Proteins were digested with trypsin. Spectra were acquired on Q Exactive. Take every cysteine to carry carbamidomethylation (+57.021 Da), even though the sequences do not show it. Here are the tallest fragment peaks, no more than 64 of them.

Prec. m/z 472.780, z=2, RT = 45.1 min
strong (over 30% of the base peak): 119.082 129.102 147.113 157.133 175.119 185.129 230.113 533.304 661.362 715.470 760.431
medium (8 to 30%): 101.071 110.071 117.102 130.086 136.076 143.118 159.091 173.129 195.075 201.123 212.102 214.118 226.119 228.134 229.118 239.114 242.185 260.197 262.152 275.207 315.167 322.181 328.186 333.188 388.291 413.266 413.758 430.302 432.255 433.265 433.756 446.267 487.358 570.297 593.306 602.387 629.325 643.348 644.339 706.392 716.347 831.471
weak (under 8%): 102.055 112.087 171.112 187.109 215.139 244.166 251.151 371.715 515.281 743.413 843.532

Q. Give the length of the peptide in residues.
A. The peptide is 9 residues long.

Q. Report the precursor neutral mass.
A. In daltons, 943.545, from (m/z − 1.00728) × 2.

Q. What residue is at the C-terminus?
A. R = arginine.

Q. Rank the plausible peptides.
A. LAVQTVASR, 0.99

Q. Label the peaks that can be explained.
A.
175.119	y1 +R
262.152	y2 +S
333.188	y3 +A
432.255	y4 +V
533.304	y5 +T
661.362	y6 +Q
760.431	y7 +V
831.471	y8 +A
185.129	b2 +LA
643.348	y6-H2O
644.339	y6-NH3
322.181	y6-H2O²⁺
371.715	y7-H2O²⁺
157.133	a2
101.071	immonium Q
112.087	immonium R-NH3

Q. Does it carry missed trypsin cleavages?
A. Missed sites: 0.

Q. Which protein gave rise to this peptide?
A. RNA helicase (Sh095F04g_10, D0VLU7, Saccharum hybrid), residues 108 to 116.

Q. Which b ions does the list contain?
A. b2.